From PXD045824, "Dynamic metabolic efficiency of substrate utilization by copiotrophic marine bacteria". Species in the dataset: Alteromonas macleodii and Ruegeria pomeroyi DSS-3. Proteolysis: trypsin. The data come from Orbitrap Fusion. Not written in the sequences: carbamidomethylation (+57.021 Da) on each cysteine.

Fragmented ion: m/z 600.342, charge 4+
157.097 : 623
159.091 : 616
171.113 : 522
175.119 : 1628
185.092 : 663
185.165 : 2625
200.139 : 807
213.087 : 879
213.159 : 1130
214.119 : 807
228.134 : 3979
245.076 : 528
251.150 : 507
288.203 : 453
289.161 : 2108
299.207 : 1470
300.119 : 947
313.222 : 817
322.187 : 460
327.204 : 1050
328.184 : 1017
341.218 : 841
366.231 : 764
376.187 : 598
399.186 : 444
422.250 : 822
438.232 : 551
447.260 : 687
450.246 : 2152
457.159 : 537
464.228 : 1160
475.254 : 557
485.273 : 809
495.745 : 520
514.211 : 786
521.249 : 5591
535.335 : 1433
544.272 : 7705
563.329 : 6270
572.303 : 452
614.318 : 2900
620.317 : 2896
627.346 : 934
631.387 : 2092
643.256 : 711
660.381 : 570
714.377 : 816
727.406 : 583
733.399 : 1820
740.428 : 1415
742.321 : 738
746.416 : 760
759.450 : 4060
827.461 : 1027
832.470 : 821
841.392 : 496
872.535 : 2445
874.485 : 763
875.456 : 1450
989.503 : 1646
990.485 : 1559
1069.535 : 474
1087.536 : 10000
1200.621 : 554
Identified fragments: 175.12 = y1, 288.20 = y2, 631.39 = y5, 746.42 = y6, 875.46 = y7, 438.23 = y7²⁺, 990.49 = y8, 495.75 = y8²⁺, 1087.54 = y9, 544.27 = y9²⁺, 1200.62 = y10, 714.38 = y13²⁺, 450.25 = b5, 563.33 = b6, 660.38 = b7, 759.45 = b8, 872.54 = b9, 200.14 = y3-NH3²⁺, 1069.54 = y9-H2O, 422.25 = a5, 535.34 = a6, 157.10 = VG internal, 171.11 = GL internal, 185.09 = PD-CO internal, 185.17 = VI-CO internal, 213.09 = PD internal, 213.16 = VI internal, 214.12 = VGG internal, 228.13 = GGI internal, 245.08 = DE internal, 251.15 = HI internal, 322.19 = LAH internal, 327.20 = IVGG internal, 341.22 = GGII internal, 457.16 = PDED internal
Call: AGLAHIPVIVGGIIPDEDSQKLR (almost certain, 99%)
Calculated monoisotopic mass: 2397.3380 Da; Intensity explained: 64%; Backbone bonds with an ion: 14 of 22; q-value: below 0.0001; Source protein: Methylmalonyl-CoA mutase (SPO0368, Q5LXF8); Precursor neutral mass: 2397.339 Da; Residues whose order the peaks leave open: A1-H5, G11-I13, S19-K21